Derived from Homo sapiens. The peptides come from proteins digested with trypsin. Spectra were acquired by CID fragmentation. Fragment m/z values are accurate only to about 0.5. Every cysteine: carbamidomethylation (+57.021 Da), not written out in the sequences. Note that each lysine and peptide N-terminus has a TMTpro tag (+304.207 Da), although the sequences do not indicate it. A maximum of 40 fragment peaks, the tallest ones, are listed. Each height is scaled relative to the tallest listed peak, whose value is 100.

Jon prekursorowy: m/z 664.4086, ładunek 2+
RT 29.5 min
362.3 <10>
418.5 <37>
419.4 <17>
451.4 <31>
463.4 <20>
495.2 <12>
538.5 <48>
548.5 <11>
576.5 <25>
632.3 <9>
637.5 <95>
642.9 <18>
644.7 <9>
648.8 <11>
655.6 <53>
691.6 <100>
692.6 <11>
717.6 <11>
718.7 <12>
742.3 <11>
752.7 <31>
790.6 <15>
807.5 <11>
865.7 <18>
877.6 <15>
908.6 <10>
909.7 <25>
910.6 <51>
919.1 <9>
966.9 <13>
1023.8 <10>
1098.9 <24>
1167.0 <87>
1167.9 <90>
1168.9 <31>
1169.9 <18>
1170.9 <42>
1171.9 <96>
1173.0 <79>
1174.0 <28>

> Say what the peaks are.
  451.4 y1
  538.5 y2
  637.5 y3
  752.7 y4
  865.7 y5
  362.3 b1
  463.4 b2
  576.5 b3
  691.6 b4
  790.6 b5
  877.6 b6
  548.5 a3
  655.6 precursor-H2O++
  692.6 b4 13C

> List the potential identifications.
GTIDVSK (very high, 99%)

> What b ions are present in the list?
b1, b2, b3, b4, b5 and b6.